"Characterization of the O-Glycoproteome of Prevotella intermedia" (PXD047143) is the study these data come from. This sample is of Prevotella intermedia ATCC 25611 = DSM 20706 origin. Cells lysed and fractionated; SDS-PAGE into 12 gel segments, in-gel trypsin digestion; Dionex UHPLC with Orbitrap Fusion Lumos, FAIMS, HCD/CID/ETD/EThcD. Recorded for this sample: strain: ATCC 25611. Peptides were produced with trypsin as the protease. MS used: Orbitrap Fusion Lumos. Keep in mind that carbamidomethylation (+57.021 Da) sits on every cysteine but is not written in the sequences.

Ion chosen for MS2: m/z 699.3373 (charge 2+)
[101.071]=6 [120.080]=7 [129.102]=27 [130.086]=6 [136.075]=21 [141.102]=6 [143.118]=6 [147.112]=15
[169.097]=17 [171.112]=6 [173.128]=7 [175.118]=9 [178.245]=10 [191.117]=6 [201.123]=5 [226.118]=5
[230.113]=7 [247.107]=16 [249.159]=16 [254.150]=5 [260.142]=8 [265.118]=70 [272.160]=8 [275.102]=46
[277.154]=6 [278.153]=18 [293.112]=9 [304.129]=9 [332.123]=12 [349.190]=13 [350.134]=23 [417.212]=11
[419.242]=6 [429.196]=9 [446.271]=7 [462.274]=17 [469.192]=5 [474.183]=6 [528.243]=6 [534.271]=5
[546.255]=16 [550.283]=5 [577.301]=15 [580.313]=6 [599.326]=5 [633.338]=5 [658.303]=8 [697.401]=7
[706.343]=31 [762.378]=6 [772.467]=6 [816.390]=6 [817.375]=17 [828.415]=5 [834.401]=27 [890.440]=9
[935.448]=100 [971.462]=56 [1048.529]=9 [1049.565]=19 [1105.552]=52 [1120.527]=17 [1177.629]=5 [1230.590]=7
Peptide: EYGLTQEDLAMK (high)
Mods: none; Precursor mass error: +4.0 ppm; Bond coverage: 10 of 11; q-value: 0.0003
Fragment assignments: 101.07 is Imm-Q, 129.10 is y1-H2O, 130.09 is y1-NH3, 136.08 is Imm-Y, 143.12 is int GL-CO, 147.11 is y1, 171.11 is int GL, 230.11 is int TQ, 254.15 is int GLT-H2O, 260.14 is y2-H2O, 265.12 is a2, 272.16 is int GLT, 275.10 is b2-H2O, 278.15 is y2, 293.11 is b2, 332.12 is b3-H2O, 349.19 is y3, 350.13 is b3, 429.20 is int EDLA, 462.27 is y4, 474.18 is int TQED, 546.26 is b5-H2O, 577.30 is y5, 706.34 is y6, 816.39 is y7-H2O, 817.38 is y7-NH3, 834.40 is y7, 935.45 is y8, 1048.53 is y9, 1105.55 is y10
Probably co-isolated: FAQGGYNVIITGR/2 at m/z 698.37, with 175.12 is y1, 446.27 is y4, 772.47 is y7, 1049.57 is y10, 1177.63 is y11